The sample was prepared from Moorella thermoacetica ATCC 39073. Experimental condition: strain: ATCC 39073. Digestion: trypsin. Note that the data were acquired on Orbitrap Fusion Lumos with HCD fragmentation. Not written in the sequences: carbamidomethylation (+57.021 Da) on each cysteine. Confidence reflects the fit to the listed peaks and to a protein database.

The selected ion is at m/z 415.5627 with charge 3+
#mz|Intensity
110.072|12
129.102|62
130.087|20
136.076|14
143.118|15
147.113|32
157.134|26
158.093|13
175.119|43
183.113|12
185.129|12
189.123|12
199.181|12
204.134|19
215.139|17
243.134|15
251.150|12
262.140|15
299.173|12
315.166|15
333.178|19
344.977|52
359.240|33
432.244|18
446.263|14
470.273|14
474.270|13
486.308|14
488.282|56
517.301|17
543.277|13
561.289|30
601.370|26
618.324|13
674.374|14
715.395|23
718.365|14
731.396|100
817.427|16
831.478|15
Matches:
1. IADKVEVEVDK, 90%
Mods: none
Formula: C54H93N13O20
Calculated mass: 1243.6660 Da
Intensity explained: 22%
Backbone bonds with an ion: 5 of 10
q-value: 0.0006
From protein: Protein translocase subunit yajC (Moth_1693, Q2RHU4)
Position in protein: 68-78
Organism: Moorella thermoacetica
Residues whose order the peaks leave open: I1-A2, D3-K4, E6-V9
Peak annotations:
- 147.113: y1
- 262.140: y2
- 718.365: y6
- 817.427: y7
- 185.129: b2
- 129.102: y1-H2O
- 130.087: y1-NH3
- 157.134: a2